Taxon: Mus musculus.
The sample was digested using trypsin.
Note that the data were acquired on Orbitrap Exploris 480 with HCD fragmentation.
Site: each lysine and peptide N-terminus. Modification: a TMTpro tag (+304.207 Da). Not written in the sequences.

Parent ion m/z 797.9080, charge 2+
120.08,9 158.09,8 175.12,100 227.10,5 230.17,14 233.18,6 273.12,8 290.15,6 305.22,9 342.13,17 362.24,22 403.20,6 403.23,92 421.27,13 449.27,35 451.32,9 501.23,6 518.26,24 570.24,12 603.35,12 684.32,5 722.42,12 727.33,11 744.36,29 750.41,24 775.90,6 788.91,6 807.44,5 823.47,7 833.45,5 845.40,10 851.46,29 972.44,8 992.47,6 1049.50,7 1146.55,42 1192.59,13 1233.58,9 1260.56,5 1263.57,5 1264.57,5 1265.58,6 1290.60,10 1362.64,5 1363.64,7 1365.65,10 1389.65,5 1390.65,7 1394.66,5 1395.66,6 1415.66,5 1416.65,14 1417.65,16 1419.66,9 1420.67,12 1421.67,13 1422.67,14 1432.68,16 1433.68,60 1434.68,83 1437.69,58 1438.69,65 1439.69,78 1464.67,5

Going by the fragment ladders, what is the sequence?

Neutral mass 1593.801 Da (precursor m/z 797.9080, 2+).

y ions read from the C-terminal end; the starting point is water plus a proton (19.018):
y1 175.12: +156.10 = R
y2 290.15: +115.03 = D
y3 403.23: +113.08 = L/I
y4 518.26: +115.03 = D
y6 744.36: +226.10 = a gap, perhaps E + P
y7 845.40: +101.04 = T
y8 992.47: +147.07 = F
y9 1049.50: +57.03 = G
y10 1146.55: +97.05 = P
y11 1233.58: +87.03 = S
From: last y ion; to: whole peptide (MH+); difference: 361.23 = G with the terminal +304.21

Reading from the N-terminal end, the b series starts at a proton (1.007):
b1 362.24: +361.23 = G with the terminal +304.21
b2 449.27: +87.03 = S
b4 603.35: +154.08 = a gap, perhaps G + P
b5 750.41: +147.06 = F
b6 851.46: +101.05 = T
b? 1192.59: +341.13 = residues left unassigned
Going from the last b ion to the whole peptide (MH+ minus water): 384.21 = residues left unassigned

That gives GSPGFT[226.10]DLDR; these steps do not settle the rest. L = Leu or Ile.

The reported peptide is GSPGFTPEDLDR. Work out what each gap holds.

226.10: PE, 226.095 by calculation
The peptide's calculated mass is 1593.796 Da.

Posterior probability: 99%
Labelled peaks: 120.08 immonium F, 158.09 y1-17, 175.12 y1, 227.10 int PE, 273.12 y2-17, 290.15 y2, 305.22 intact tag, 342.13 int PED, 362.24 b1, 403.20 int PGFT, 403.23 y3, 421.27 a2, 449.27 b2, 501.23 y4-17, 518.26 y4, 570.24 int PEDLD, 603.35 b4, 722.42 a5, 727.33 y6-17, 744.36 y6, 750.41 b5, 788.91 precursor-18^2, 823.47 a6, 833.45 b6-18, 845.40 y7, 851.46 b6, 992.47 y8, 1049.50 y9, 1146.55 y10, 1192.59 b9, 1233.58 y11